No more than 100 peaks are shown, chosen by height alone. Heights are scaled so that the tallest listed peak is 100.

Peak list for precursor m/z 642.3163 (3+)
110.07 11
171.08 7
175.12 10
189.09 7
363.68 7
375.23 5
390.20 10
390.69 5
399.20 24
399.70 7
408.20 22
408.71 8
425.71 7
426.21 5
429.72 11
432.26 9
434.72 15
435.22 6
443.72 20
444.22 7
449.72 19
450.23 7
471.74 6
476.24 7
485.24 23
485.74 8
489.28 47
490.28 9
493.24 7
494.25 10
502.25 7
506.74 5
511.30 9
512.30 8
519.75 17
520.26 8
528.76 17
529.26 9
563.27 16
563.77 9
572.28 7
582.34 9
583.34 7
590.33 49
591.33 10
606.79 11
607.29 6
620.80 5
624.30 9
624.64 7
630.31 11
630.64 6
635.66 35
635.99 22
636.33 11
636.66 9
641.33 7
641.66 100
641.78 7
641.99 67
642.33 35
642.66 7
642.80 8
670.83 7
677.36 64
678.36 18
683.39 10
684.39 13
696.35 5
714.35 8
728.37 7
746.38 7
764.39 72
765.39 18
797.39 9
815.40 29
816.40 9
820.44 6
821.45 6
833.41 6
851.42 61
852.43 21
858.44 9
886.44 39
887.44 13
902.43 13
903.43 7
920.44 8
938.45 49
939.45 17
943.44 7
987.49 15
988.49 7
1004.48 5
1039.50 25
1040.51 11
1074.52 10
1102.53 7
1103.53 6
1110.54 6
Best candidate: APSRQSSTATSSSSTGGSIR
ID confidence: very strong
PTMs: none | Theoretical neutral mass: 1923.9246 Da | Intensity explained: 57% | Cleavages seen: 12 of 19 | Precursor neutral mass: 1923.927 Da
Explained peaks: 175.12 [y(1)] | 375.23 [y(3)] | 432.26 [y(4)] | 489.28 [y(5)] | 590.33 [y(6)] | 677.36 [y(7)] | 764.39 [y(8)] | 851.42 [y(9)] | 938.45 [y(10)] | 1039.50 [y(11)] | 1110.54 [y(12)] | 714.35 [b(7)] | 815.40 [b(8)] | 408.20 [b(8)^2+] | 886.44 [b(9)] | 443.72 [b(9)^2+] | 987.49 [b(10)] | 494.25 [b(10)^2+] | 1074.52 [b(11)] | 746.38 [y(8)-18] | 833.41 [y(9)-18] | 920.44 [y(10)-18] | 696.35 [b(7)-18] | 797.39 [b(8)-18] | 399.20 [b(8)-18^2+] | 434.72 [b(9)-18^2+] | 485.24 [b(10)-18^2+] | 528.76 [b(11)-18^2+] | 858.44 [a(9)] | 171.08 [int(ST-18)] | 189.09 [int(ST)] | 399.70 [b(8)-18^2+ M+1] | 408.71 [b(8)^2+ M+1] | 435.22 [b(9)-18^2+ M+1] | 444.22 [b(9)^2+ M+1] | 485.74 [b(10)-18^2+ M+1] | 490.28 [y(5) M+1] | 529.26 [b(11)-18^2+ M+1] | 591.33 [y(6) M+1] | 678.36 [y(7) M+1] | 765.39 [y(8) M+1] | 816.40 [b(8) M+1] | 852.43 [y(9) M+1] | 887.44 [b(9) M+1] | 939.45 [y(10) M+1] | 988.49 [b(10) M+1] | 1040.51 [y(11) M+1]

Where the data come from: Sample conditions: run type: standard. Fragmentation = HCD. The sample consists of synthetic peptides.